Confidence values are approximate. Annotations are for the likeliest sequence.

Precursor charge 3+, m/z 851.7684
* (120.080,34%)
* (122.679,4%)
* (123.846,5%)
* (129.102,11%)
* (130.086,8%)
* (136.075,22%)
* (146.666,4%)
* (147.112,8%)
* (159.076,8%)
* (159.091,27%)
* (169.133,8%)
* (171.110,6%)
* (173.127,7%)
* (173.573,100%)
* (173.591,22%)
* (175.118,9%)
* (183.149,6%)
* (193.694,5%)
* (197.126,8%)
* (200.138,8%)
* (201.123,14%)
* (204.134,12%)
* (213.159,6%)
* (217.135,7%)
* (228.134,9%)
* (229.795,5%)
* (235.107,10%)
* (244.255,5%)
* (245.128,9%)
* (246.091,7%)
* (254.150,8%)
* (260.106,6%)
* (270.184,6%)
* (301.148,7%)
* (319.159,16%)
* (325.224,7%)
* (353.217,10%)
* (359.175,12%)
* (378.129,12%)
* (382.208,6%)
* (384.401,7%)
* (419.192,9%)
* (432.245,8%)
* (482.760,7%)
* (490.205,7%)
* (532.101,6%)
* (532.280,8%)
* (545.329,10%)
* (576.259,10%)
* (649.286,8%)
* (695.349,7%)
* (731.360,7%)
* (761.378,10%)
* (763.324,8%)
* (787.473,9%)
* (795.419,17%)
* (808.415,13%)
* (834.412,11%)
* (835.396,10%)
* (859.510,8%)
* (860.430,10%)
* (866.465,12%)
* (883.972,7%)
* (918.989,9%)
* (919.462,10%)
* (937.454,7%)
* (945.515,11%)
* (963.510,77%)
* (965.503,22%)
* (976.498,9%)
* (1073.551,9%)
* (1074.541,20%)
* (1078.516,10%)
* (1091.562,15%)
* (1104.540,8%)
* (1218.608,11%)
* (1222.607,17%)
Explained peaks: y1 = 147.112; y2 = 204.134; y3 = 319.159; y4 = 432.245; y5 = 545.329; y7 = 795.419; y8 = 866.465; y9 = 963.510; y10 = 1091.562; y11 = 1222.607; b2 = 235.107; b8 = 860.430; b10 = 1104.540; b11 = 1218.608; y1-H2O = 129.102; y1-NH3 = 130.086; y3-H2O = 301.148; y9-H2O = 945.515; y10-H2O = 1073.551; y10-NH3 = 1074.541; b4-H2O = 490.205; internal PVG = 254.150; internal PVGV = 353.217; internal LMN = 359.175; internal PASY = 419.192; imm F = 120.080; imm Y = 136.075; imm W = 159.091
Interpretation: FSWSPVGVLMNIMQPASYLLN[+0.9840]GK
Estimated confidence: almost certain, 99%
Molecular formula: C118H181N27O32S2
Calculated monoisotopic mass: 2552.2807 Da
Precursor error: +1.0 ppm
Share of listed intensity explained: 46%
Taxon: Mus musculus
Stretches of unproven order: F1-S2, W3-V8, L9-M10, S17-Y18

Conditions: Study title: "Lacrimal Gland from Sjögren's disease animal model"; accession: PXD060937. Derived from Mus musculus. Recorded for this sample: material: lacrimal gland; strain: BALB/c; health: healthy control; time: 38 weeks of age; extract: urea lysate, S-Trap tryptic digest. Digestion: trypsin. Instrument used: Orbitrap Fusion ETD. Fragmentation used: HCD.